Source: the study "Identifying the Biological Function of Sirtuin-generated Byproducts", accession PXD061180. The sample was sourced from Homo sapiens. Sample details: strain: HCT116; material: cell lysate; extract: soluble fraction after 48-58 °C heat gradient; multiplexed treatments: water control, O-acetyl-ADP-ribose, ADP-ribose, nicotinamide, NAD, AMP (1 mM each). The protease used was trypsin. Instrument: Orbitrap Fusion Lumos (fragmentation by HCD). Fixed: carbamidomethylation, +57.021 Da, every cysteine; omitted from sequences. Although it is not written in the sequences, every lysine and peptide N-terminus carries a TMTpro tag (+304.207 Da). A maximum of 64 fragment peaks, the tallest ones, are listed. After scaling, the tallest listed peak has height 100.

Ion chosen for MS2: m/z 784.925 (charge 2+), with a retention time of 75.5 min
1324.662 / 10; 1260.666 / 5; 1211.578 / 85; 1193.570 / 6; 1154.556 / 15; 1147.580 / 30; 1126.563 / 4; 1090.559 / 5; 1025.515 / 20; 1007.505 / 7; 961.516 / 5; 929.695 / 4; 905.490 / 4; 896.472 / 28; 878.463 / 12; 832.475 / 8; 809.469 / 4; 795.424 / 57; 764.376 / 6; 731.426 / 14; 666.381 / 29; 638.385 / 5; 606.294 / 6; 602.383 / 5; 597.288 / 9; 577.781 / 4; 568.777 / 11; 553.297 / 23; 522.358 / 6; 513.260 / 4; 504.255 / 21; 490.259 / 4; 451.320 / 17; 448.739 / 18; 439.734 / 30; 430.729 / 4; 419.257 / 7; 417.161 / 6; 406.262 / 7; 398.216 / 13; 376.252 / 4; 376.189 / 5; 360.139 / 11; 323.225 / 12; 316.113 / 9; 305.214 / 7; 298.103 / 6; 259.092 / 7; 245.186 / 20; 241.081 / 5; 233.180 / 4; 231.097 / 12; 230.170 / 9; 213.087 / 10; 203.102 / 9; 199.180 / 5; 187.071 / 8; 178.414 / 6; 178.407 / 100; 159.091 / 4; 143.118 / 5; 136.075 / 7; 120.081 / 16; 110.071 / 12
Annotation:
ion	m/z
y2	245.19
b1	406.26
b2	553.30
b3	666.38
b4	795.42
b5	896.47
b6	1025.52
b7	1154.56
b8	1211.58
b9	1324.66
b3-CH4SO	602.38
b4-CH4SO	731.43
b5-CH4SO	832.48
b5-H2O	878.46
b6-CH4SO	961.52
b6-H2O	1007.51
b7-CH4SO	1090.56
b8-CH4SO	1147.58
b8-H2O	1193.57
b9-CH4SO	1260.67
a3	638.39
a7	1126.56
EEG-H2O internal	298.10
EEG internal	316.11
ETE internal	360.14
TEEG internal	417.16
tag ion	305.21
Potential peptides:
  TM[Oxidation]LETEEGILL (prob. 99%)
Modified residues: oxidation on M2
Elemental formula: C62[13C]7H118N12[15N]2O24S
Bonds covered: 9 of 10
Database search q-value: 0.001
Organism: Homo sapiens
Neutral mass: 1567.835 Da